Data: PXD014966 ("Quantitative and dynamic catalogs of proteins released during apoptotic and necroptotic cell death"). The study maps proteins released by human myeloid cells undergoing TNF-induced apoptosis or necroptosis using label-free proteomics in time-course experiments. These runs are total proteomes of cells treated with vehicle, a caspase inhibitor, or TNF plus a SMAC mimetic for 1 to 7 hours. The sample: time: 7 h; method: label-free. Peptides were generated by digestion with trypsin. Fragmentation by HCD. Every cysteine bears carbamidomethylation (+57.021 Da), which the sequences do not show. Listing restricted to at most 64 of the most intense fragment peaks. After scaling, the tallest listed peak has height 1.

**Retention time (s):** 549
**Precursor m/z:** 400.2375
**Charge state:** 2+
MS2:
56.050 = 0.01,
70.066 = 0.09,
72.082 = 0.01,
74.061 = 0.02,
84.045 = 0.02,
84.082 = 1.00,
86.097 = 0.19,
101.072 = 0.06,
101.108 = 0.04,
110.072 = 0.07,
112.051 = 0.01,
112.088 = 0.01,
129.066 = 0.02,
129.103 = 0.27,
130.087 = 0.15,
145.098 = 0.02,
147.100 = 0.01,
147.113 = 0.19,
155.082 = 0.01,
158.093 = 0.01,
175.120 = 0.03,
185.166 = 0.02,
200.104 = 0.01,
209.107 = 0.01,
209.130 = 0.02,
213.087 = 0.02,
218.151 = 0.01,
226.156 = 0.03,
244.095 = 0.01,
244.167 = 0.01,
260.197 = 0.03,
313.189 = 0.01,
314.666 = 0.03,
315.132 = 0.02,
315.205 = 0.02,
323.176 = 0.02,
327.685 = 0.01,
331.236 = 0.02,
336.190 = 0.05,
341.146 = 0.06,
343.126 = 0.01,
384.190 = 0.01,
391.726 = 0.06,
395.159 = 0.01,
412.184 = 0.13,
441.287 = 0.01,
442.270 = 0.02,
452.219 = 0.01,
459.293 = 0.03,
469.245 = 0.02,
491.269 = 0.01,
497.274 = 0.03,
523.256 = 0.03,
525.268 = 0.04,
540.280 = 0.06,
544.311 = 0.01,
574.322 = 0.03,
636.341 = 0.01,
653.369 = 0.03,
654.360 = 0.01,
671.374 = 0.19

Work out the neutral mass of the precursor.
Neutral mass = 2 × (m/z − 1.00728) = 798.460 Da.

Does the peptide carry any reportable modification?
No, nothing to report.

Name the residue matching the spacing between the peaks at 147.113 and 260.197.
Peak-to-peak difference 113.084; matches leucine or isoleucine (L/I), residue mass 113.084.

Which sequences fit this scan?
{"KPDQAIK": "99%"}

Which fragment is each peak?
147.113 is y1 +K, 260.197 is y2 +I, 331.236 is y3 +A, 459.293 is y4 +Q, 574.322 is y5 +D, 671.374 is y6 +P, 336.190 is y6²⁺, 226.156 is b2 +KP, 469.245 is b4 +DQ, 540.280 is b5 +A, 653.369 is b6 +I, 129.103 is y1-H2O, 130.087 is y1-NH3, 442.270 is y4-NH3, 209.130 is b2-NH3, 323.176 is b3-H2O, 452.219 is b4-NH3, 523.256 is b5-NH3, 636.341 is b6-NH3, 101.108 is a1, 313.189 is a3, 391.726 is precursor-NH3²⁺, 315.132 is internal DQA, 341.146 is internal PDQ, 412.184 is internal PDQA, 525.268 is internal PDQAI, 70.066 is imm. P, 84.045 is imm. Q-NH3, 84.082 is imm. K-NH3, 86.097 is imm. L/I, 101.072 is imm. Q

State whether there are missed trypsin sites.
Missed sites: 0.

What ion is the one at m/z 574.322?
The identity of the m/z 574.322 peak is y5: the last 5 residues (DQAIK), charge 1+.

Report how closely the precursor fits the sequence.
m/z (calc) = 400.2373; error = +0.6 ppm.